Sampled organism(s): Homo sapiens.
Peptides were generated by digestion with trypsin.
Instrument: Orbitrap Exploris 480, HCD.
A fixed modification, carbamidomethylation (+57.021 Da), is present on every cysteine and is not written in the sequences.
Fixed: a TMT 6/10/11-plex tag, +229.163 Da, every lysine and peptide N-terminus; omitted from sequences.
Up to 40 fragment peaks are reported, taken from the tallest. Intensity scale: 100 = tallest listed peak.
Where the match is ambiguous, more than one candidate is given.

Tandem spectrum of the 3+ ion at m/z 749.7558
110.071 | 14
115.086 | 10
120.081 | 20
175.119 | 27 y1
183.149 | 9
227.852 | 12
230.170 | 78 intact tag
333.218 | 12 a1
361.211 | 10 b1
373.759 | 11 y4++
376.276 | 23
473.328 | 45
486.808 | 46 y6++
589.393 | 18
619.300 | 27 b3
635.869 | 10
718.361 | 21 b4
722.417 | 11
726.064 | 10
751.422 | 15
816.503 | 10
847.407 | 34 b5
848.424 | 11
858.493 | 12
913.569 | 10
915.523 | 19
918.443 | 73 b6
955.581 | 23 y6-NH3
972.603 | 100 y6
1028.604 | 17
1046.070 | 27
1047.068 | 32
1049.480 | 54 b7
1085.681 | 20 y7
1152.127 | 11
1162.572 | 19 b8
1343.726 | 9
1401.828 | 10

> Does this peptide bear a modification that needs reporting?
No.

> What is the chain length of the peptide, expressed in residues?
Residues: 15.

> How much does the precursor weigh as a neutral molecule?
2246.246 Da, calculated as (m/z − 1.00728) × 3.

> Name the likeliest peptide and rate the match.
{"MEEVEAMLLPETLKR": "99%"}

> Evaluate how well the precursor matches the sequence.
Expected m/z 749.7546; deviation +1.6 ppm.

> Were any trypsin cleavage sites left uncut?
The count is 1, after K14.